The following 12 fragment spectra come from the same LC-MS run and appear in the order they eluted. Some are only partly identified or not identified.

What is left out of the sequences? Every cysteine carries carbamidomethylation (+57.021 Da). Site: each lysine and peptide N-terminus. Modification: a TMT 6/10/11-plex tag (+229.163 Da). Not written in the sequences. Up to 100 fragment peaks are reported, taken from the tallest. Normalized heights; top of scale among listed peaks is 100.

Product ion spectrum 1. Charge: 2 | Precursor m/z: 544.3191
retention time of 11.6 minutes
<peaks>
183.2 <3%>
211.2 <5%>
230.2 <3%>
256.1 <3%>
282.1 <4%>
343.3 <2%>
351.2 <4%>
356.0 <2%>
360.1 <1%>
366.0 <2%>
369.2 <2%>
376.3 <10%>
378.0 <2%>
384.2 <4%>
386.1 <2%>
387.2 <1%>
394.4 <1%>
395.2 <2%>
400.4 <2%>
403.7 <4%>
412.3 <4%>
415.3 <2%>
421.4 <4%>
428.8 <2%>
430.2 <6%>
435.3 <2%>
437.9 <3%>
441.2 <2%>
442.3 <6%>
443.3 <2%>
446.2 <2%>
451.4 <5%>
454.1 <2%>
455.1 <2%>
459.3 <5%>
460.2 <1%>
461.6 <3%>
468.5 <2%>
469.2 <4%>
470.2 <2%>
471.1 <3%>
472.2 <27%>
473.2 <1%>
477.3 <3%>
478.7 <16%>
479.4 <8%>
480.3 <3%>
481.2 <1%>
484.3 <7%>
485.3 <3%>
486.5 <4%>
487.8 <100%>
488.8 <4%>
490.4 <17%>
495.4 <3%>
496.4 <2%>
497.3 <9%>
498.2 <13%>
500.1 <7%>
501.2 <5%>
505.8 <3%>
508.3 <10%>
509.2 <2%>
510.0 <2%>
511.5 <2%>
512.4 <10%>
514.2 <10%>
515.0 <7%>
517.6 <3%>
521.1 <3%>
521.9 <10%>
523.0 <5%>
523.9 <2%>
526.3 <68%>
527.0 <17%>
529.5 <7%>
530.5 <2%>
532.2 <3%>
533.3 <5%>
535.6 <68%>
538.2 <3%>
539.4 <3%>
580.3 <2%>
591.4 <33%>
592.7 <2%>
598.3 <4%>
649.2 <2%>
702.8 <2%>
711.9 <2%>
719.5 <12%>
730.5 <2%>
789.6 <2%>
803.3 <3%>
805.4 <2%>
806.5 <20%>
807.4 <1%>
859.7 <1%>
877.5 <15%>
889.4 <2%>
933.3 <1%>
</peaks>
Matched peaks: no assignments
Hits: no confident match

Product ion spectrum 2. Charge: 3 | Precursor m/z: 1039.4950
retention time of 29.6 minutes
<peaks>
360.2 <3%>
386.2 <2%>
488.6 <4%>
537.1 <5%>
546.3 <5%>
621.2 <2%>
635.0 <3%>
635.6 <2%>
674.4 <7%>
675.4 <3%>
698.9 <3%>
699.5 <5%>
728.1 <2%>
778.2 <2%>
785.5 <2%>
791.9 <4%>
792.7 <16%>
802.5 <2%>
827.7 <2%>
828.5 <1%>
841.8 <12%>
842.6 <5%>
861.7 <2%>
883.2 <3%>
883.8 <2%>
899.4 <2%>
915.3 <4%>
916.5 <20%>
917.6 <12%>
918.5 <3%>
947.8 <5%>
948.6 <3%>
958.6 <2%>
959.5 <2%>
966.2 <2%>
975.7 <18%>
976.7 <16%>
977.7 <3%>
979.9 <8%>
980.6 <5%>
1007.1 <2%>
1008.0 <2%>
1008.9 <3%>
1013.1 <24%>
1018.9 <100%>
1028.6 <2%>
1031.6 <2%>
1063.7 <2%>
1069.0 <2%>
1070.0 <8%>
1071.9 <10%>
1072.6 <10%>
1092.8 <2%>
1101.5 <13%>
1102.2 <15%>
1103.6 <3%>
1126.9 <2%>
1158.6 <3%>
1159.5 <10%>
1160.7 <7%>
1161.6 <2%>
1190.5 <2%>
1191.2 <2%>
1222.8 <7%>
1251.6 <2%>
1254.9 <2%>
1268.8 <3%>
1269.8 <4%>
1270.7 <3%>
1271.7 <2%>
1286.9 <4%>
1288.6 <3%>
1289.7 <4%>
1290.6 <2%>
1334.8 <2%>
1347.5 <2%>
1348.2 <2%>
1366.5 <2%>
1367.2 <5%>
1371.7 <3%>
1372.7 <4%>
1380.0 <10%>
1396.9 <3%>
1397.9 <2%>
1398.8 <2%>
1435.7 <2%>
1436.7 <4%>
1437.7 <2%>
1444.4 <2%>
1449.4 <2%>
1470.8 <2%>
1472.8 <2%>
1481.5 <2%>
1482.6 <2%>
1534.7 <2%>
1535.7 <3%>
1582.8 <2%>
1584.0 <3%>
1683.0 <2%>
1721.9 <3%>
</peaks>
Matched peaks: no assignments
Hits: none found

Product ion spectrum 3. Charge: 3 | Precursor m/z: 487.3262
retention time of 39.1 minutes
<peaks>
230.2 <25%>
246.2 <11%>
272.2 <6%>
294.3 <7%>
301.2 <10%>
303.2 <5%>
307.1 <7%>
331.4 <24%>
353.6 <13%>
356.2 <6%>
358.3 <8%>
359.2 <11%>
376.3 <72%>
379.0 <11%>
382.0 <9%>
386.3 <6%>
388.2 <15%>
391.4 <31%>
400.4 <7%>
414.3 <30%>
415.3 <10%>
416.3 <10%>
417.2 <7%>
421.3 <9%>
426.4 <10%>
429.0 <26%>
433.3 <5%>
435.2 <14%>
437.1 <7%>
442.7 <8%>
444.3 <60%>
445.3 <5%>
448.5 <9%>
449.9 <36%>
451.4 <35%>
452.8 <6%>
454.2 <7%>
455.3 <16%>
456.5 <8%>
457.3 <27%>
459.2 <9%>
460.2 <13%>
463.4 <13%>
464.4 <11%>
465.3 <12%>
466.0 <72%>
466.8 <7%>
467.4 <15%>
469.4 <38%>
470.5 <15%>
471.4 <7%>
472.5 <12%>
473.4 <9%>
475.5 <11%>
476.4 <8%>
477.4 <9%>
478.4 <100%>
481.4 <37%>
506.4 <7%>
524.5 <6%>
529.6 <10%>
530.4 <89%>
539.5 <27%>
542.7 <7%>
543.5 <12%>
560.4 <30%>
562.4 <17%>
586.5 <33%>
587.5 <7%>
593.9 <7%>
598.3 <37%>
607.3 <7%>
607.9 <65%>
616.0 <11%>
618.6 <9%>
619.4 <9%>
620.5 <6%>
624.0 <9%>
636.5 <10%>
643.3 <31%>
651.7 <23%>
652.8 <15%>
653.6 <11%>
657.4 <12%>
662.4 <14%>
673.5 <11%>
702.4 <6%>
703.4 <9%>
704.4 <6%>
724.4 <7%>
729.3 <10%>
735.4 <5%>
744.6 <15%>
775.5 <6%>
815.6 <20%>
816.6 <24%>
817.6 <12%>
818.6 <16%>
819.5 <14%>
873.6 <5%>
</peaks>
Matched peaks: no assignments
Hits: unidentified

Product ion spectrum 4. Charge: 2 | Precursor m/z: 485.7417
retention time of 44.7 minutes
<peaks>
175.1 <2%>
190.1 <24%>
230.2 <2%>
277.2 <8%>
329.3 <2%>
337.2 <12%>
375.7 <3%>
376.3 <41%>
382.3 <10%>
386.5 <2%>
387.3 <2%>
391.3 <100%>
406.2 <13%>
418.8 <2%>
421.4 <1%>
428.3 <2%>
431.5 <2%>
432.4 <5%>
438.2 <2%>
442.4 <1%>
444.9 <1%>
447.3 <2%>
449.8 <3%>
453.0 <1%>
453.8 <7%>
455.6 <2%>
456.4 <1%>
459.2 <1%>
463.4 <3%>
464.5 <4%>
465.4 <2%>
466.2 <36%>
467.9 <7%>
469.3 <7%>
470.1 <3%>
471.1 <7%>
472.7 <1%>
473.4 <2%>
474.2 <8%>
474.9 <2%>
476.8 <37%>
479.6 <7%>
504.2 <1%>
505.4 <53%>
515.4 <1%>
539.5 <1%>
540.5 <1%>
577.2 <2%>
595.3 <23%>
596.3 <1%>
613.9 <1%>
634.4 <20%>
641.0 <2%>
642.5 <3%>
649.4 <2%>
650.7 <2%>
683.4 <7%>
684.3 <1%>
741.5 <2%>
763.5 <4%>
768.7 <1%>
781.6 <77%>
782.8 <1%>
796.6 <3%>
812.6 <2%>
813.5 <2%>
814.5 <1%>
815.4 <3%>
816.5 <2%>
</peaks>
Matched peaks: no assignments
Hits: not identified

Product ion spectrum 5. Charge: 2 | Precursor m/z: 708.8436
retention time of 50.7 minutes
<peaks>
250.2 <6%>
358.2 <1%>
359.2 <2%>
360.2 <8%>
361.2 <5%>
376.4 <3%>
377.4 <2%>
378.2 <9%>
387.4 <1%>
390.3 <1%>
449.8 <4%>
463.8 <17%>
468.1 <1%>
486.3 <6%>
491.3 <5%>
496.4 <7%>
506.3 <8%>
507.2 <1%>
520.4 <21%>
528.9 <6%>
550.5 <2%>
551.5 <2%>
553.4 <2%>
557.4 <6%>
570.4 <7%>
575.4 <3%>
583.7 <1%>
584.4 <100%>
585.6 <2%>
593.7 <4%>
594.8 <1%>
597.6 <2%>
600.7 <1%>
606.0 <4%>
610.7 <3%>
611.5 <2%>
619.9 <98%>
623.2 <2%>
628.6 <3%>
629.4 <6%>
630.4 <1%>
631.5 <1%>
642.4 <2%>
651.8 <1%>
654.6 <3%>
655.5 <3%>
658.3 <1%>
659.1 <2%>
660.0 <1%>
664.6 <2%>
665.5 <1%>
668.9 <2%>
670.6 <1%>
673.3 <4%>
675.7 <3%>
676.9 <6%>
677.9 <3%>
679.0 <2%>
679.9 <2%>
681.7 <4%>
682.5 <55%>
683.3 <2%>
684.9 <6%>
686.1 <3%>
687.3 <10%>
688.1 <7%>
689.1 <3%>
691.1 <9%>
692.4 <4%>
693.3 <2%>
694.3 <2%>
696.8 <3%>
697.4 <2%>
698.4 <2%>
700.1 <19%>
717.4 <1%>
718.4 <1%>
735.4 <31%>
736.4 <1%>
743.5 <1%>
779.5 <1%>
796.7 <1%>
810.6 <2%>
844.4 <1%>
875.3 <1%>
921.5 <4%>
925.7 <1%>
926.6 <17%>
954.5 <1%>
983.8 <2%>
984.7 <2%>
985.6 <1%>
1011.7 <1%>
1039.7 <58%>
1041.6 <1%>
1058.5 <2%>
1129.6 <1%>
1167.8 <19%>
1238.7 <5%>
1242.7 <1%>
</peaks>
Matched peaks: no assignments
Hits: no peptide assigned

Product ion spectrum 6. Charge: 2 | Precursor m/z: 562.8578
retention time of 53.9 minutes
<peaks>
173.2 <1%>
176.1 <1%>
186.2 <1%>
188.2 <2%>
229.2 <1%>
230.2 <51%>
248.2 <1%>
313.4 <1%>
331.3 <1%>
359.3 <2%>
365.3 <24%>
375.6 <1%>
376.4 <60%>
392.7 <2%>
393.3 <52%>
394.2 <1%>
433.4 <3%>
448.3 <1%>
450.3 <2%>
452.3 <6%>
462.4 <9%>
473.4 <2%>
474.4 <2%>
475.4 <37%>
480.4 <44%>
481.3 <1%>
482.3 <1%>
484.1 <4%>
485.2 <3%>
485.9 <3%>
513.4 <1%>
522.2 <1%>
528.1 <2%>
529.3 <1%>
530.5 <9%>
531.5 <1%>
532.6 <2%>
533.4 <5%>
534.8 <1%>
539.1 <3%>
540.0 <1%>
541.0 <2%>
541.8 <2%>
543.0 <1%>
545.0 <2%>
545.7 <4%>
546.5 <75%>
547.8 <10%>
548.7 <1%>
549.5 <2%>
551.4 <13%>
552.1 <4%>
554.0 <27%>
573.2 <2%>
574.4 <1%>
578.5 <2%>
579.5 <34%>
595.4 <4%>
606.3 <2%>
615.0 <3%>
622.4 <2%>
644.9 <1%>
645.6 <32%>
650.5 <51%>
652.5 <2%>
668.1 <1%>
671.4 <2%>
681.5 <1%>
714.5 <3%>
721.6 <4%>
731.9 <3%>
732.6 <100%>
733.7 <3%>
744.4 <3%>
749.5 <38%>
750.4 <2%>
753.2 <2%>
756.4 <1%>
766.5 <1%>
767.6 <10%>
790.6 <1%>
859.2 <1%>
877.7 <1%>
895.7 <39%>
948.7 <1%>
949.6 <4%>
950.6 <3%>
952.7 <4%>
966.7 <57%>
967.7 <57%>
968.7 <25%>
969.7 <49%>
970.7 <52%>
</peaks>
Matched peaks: no assignments
Hits: unknown

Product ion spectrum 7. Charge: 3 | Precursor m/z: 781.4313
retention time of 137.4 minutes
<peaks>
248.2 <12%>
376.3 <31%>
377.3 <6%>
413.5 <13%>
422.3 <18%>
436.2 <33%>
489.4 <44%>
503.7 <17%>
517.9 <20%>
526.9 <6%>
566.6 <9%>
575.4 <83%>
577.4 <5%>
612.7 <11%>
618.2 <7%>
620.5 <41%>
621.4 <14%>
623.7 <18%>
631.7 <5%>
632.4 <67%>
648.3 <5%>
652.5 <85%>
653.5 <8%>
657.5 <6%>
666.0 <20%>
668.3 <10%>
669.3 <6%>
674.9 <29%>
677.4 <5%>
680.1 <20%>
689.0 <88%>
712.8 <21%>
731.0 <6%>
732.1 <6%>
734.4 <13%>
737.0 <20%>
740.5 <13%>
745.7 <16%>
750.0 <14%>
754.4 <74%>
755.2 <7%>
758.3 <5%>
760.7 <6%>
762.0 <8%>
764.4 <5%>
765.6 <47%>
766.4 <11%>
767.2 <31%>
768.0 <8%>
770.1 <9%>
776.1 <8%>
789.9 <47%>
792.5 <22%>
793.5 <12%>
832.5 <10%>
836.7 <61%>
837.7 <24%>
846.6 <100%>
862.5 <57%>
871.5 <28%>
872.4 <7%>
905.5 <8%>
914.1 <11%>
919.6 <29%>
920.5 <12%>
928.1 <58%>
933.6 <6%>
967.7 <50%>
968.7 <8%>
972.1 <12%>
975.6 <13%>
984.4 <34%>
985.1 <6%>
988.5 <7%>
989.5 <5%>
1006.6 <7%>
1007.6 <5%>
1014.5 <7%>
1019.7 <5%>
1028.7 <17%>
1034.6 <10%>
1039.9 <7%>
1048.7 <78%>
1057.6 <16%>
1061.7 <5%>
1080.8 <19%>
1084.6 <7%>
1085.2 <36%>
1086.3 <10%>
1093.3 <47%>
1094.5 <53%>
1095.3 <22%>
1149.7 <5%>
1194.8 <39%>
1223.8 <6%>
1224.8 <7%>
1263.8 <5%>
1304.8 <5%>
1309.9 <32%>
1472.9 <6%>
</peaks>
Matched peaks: no assignments
Hits: unidentified

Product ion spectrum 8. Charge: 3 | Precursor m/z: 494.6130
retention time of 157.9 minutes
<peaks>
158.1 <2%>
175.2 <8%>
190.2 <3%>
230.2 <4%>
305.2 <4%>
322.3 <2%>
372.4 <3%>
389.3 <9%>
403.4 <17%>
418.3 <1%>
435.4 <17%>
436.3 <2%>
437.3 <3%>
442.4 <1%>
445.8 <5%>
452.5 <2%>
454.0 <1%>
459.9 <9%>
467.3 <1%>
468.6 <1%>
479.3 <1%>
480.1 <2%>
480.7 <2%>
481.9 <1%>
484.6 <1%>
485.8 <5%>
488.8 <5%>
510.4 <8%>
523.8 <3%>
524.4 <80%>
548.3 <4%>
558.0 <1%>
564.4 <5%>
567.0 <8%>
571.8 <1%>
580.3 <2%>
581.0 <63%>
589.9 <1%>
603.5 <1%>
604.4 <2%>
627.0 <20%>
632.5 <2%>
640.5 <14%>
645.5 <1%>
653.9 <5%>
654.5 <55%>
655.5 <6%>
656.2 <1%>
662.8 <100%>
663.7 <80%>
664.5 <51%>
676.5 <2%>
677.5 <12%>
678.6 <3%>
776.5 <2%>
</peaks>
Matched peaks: no assignments
Hits: unknown

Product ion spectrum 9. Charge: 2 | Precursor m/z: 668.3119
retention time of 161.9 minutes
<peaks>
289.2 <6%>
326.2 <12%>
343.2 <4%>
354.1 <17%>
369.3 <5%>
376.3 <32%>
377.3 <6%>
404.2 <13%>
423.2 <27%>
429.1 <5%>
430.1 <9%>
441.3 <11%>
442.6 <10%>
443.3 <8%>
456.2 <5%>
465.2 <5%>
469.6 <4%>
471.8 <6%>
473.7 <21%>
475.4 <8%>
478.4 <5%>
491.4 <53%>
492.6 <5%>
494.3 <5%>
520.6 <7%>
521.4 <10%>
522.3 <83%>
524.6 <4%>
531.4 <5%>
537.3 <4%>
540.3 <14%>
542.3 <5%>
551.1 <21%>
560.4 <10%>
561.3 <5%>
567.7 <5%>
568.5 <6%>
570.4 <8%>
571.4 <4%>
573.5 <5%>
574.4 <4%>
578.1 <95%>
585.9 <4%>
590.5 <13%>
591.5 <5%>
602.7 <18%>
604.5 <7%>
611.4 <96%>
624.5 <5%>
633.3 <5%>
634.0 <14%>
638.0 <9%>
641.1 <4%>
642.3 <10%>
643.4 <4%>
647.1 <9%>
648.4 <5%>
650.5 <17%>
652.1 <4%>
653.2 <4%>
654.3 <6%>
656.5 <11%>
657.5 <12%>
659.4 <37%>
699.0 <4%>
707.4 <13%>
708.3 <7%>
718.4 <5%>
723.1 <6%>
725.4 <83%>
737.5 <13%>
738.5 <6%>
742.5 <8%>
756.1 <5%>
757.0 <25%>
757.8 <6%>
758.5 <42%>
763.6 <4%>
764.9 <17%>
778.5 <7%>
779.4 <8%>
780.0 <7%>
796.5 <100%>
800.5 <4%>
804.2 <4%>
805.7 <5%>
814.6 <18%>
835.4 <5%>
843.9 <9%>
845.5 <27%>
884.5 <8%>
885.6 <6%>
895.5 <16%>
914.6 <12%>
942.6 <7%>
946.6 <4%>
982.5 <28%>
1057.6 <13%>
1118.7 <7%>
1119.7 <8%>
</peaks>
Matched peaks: no assignments
Hits: not identified

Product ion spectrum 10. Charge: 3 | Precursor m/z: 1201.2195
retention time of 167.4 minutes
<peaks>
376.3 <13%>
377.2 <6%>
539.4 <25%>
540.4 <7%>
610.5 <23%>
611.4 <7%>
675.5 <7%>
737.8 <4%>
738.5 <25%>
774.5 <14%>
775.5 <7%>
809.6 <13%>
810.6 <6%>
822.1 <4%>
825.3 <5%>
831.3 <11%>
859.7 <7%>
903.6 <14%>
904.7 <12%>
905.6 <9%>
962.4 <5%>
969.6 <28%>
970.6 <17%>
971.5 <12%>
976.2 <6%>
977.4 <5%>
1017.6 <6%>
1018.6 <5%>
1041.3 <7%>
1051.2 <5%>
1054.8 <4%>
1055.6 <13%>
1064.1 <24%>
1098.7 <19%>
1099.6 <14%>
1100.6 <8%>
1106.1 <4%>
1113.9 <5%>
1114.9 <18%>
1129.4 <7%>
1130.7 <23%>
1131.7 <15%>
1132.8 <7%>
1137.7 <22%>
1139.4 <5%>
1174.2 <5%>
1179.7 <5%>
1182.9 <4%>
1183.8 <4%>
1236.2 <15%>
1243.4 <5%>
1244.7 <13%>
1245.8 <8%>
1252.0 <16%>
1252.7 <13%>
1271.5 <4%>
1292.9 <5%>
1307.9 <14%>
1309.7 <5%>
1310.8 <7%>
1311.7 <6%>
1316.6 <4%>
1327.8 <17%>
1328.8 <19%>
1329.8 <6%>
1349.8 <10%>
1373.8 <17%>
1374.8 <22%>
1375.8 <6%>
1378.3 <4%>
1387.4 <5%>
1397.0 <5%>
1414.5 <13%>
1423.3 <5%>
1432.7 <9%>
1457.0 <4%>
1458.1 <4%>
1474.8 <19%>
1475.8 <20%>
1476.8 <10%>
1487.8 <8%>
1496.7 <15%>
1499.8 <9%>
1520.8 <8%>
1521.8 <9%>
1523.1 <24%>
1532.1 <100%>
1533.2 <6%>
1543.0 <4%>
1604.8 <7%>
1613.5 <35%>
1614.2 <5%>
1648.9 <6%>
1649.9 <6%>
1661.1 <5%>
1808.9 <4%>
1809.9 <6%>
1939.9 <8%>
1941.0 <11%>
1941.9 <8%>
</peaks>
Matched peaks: no assignments
Hits: unassigned

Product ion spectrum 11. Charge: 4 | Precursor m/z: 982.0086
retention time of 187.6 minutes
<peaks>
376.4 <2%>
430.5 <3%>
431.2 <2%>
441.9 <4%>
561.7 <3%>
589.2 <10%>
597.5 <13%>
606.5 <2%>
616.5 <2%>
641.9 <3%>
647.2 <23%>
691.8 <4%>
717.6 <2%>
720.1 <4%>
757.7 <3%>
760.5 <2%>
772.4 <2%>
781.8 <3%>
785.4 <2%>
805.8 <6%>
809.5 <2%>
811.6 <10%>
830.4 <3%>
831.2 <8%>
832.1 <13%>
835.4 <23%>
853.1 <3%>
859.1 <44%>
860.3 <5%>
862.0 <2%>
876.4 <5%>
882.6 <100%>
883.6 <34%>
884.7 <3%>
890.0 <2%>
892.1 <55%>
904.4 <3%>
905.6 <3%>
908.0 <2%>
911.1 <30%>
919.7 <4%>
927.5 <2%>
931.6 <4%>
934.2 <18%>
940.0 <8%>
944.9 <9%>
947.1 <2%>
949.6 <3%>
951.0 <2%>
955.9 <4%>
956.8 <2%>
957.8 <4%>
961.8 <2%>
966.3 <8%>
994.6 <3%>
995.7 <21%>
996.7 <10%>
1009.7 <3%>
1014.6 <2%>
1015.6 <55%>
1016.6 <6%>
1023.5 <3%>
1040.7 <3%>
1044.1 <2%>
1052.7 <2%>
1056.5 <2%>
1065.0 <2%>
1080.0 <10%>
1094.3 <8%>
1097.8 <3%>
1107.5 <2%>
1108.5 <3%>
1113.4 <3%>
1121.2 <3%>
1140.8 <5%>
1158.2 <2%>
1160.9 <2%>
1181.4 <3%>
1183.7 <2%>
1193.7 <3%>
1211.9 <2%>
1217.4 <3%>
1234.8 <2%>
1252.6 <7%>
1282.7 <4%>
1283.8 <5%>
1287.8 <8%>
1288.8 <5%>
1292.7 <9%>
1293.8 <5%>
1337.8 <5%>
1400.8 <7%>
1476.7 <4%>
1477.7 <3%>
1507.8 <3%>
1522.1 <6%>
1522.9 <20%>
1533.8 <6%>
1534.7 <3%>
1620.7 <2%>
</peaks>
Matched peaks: 589.2 -> y5, 785.4 -> y7, 882.6 -> y8, 995.7 -> y9, 1211.9 -> y24(2+), 760.5 -> b5, 994.6 -> b7, 1193.7 -> b9, 597.5 -> b9(2+), 1292.7 -> b10, 647.2 -> b10(2+), 944.9 -> b15(2+), 1287.8 -> b23(2+), 1234.8 -> y12-H2O, 883.6 -> y8 iso1, 996.7 -> y9 iso1, 1293.8 -> b10 iso1
Hits:
1. MSSPQFSQAVPNRPMAPMSSAAAVGSLLPPVSAQQR | 0.90
Chemical formula: C166[13C]4H279N48[15N]O51S3
Protein's organism: Homo sapiens
Order not fixed by the main ion series: M1-Q5, F6-S7, Q8-A9, P11-N12, R13-M15, A16-A23, V24-L27, P30-V31, S32-R36

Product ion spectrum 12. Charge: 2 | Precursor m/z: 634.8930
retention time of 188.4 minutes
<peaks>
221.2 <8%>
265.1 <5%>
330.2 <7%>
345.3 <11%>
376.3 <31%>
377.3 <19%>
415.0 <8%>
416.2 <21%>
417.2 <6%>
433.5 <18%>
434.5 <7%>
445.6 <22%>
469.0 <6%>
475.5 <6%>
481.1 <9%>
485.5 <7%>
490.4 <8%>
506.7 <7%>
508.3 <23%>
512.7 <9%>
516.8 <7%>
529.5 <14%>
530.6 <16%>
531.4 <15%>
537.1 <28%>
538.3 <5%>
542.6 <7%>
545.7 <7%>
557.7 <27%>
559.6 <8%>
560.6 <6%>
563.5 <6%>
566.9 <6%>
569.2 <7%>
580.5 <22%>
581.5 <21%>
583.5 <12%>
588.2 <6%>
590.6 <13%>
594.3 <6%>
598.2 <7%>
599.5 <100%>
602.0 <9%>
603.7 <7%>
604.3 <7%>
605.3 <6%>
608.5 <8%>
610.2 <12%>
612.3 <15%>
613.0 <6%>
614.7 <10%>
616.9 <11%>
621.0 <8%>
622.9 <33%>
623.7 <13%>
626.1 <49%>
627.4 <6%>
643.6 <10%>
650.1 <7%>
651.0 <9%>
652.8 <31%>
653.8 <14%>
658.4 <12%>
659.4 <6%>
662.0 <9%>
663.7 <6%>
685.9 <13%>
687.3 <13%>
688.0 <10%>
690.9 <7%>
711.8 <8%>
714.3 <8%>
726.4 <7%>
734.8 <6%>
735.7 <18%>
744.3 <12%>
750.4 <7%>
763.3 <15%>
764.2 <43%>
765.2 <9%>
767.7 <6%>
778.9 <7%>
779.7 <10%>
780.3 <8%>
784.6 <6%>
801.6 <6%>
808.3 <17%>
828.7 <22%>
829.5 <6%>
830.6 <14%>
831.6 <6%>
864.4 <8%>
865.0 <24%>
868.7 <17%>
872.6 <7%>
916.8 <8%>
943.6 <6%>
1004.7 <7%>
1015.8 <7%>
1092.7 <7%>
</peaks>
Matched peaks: no assignments
Hits: unidentified

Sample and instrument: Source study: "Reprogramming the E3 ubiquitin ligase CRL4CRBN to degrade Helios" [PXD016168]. Biological source: Homo sapiens. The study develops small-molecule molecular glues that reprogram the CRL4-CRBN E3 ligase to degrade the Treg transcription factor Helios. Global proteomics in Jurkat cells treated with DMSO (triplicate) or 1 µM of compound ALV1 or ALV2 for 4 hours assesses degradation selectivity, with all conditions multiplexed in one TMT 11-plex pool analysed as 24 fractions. Sample conditions: run type: fraction series; strain: Jurkat; material: cells; health: T-cell acute lymphoblastic leukemia cell line; time: 4 hours; tmt channels: vehicle (DMSO) x3, ALV1 1 µM, ALV2 1 µM; fraction: 18. Proteolytic enzyme: trypsin. Tandem mass spectra were obtained on Orbitrap Fusion Lumos by means of CID fragmentation. Fragment m/z values are accurate only to about 0.5.